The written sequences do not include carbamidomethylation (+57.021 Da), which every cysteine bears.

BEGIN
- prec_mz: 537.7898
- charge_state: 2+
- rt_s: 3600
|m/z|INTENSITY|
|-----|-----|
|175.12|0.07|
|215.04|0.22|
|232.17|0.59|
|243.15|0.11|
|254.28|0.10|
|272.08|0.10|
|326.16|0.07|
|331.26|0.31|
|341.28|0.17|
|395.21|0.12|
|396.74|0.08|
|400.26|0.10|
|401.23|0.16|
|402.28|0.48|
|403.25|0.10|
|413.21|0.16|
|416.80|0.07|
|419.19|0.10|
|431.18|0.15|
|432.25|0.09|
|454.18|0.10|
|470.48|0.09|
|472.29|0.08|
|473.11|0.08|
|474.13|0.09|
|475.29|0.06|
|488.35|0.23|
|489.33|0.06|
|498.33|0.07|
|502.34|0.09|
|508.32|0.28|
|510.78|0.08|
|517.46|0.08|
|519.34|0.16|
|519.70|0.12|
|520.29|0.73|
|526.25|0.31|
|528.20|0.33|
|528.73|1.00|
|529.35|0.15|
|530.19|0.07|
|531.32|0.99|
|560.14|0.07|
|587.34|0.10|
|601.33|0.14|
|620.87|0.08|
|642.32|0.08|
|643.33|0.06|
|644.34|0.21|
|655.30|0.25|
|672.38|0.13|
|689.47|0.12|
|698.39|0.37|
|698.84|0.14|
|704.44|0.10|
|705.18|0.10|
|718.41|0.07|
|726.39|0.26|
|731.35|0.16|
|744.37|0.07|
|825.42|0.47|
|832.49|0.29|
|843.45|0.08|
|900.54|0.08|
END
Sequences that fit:
- ELTSLEAVGR | near certain
Modified residues: none | Molecular formula: C45H79N13O17 | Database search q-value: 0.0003 | Order taken from the database: E1-L2
Fragment annotation: {"y1 +R": 175.12, "y2 +G": 232.17, "y3 +V": 331.26, "y4 +A": 402.28, "y5 +E": 531.32, "y6 +L": 644.34, "y7 +S": 731.35, "y8 +T": 832.49, "y8^2+": 416.80, "b2 +EL": 243.15, "b4 +TS": 431.18, "b7 +LEA": 744.37, "b8 +V": 843.45, "b9 +G": 900.54, "b3-H2O": 326.16, "b4-H2O": 413.21, "b5-H2O": 526.25, "b6-H2O": 655.30, "b7-H2O": 726.39, "b8-H2O": 825.42, "y2-NH3 or a2": 215.04, "p-H2O^2+": 528.73}

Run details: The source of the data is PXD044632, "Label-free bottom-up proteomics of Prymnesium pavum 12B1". Sample organism: Prymnesium parvum. Recorded for this sample: strain: 12B1; material: lyophilized cell pellet; extract: tryptic peptides (urea/SDS lysate). Proteolytic enzyme: trypsin. Mass spectrometer Orbitrap Fusion, fragmentation CID. Fragment tolerance: 0.5 m/z.